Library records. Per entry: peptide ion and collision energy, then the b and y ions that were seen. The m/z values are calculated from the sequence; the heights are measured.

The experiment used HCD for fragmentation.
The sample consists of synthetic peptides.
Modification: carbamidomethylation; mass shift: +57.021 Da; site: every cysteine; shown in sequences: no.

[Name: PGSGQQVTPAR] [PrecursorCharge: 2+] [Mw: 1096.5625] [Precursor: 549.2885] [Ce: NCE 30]
#m/z height Ion
155.081 55 b2
175.119 31 y1
242.114 32 b3
246.156 6 y2
272.166 3 y5++
299.135 15 b4
343.209 92 y3
400.225 10 y7++
427.194 29 b5
444.257 100 y4
472.251 8 y9++
500.762 3 y10++
543.325 77 y5
555.252 28 b6
654.321 36 b7
671.383 74 y6
755.368 25 b8
799.442 24 y7
856.464 34 y8
923.458 10 b10
943.496 50 y9
1000.517 80 y10
//

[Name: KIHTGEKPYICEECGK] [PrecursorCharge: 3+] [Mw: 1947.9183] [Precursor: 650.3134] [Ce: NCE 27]
#m/z height Ion
147.113 13 y1
204.134 13 y2
242.186 18 b2
364.165 17 y3
379.245 25 b3
391.644 5 y6++
397.730 14 b7++
446.256 7 b8++
480.293 7 b4
493.208 14 y4
527.788 18 b9++
578.244 73 y9++
584.330 21 b10++
622.250 13 y5
642.292 9 y10++
664.345 6 b11++
666.357 15 b6
706.813 3 y11++
728.866 7 b12++
735.324 30 y12++
782.281 59 y6
785.847 85 y13++
793.388 8 b13++
794.452 29 b7
854.377 100 y14++
895.365 35 y7
901.914 7 b15++
910.919 33 y15++
1058.428 14 y8
1155.481 36 y9
1283.576 4 y10
//

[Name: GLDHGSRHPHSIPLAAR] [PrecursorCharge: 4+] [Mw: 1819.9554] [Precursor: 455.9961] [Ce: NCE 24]
#m/z height Ion
171.113 2 b2
175.119 3 y1
246.156 2 y2
264.169 100 y5++
286.140 1 b3
317.193 22 y3
320.711 1 y6++
365.513 4 b10+++
394.523 19 b11+++
430.277 14 y4
430.710 4 b8++
432.218 33 b12+++
464.569 5 b13+++
479.236 1 b9++
481.283 2 y9++
502.264 1 b14+++
512.615 2 y14+++
527.330 76 y5
547.766 10 b10++
550.957 11 y15+++
591.282 34 b11++
640.414 1 y6
647.824 50 b12++
723.353 2 b7
727.446 1 y7
752.892 1 b14++
860.412 1 b8
//